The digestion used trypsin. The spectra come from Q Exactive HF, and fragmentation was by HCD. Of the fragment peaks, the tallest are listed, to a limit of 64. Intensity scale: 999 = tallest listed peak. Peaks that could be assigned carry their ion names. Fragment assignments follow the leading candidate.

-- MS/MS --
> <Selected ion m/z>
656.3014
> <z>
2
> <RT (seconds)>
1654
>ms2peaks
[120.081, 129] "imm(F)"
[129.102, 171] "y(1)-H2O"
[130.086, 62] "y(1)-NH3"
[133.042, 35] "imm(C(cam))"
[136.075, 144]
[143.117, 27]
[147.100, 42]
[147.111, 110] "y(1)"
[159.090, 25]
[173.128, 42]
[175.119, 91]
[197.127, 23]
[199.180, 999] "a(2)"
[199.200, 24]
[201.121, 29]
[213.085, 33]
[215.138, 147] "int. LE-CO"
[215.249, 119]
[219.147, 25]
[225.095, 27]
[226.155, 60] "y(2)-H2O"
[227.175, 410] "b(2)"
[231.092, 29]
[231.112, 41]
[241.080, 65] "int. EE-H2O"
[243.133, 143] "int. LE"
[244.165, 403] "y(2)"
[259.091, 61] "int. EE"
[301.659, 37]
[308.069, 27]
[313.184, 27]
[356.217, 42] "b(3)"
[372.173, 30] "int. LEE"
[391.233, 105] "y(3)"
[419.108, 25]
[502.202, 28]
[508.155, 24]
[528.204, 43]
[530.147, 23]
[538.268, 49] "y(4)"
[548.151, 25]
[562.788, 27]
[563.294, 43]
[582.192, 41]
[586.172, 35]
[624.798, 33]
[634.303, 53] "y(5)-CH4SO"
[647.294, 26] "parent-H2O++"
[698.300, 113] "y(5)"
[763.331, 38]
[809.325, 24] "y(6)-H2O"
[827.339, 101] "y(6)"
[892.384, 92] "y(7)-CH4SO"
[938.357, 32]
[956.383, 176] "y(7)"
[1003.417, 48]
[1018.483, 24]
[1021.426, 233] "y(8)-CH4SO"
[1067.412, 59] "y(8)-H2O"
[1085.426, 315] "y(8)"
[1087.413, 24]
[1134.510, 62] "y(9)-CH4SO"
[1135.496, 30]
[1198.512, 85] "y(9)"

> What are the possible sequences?
ILEEEC[+57.0215]M[+15.9949]FPK
How sure: high
Other candidates: n/a

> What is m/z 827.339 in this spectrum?
That's y(6) at m/z 827.339, in other words the last 6 residues (ECMFPK), charge 1+.

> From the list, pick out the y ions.
y1, y2, y3, y4, y5, y6, y7, y8 and y9.

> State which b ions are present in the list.
b2 and b3.